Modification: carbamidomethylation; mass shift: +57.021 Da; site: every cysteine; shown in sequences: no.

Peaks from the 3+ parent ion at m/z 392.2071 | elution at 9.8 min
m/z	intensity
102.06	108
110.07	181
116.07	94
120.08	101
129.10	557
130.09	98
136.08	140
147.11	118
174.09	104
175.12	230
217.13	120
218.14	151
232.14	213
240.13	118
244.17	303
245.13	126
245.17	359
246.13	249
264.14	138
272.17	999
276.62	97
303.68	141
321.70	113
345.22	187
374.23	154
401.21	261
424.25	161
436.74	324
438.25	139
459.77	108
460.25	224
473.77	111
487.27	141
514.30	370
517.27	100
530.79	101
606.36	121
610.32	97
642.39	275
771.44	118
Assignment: NSTTEKIEPR [0.99]
Elemental formula: C48H83N15O19; Calculated mass: 1173.5990 Da; Precursor mass error: +0.4 ppm; Intensity explained: 40%; Backbone bonds with an ion: 9 of 9; Order not fixed by the main ion series: none
Ion assignments: y1 = 175.12 | y2 = 272.17 | y3 = 401.21 | y4 = 514.30 | y5 = 642.39 | y5(2+) = 321.70 | y6 = 771.44 | y7(2+) = 436.74 | y8(2+) = 487.27 | y9(2+) = 530.79 | a2 = 174.09 | imm E = 102.06

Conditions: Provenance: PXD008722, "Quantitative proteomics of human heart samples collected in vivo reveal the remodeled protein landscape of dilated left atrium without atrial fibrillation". The biological source of the sample is Homo sapiens. Sample conditions: material: right atrium biopsy; clinical group: mitral valve regurgitation; fraction: 6. The digest was prepared with trypsin. Spectra from Q Exactive, fragmentation method HCD.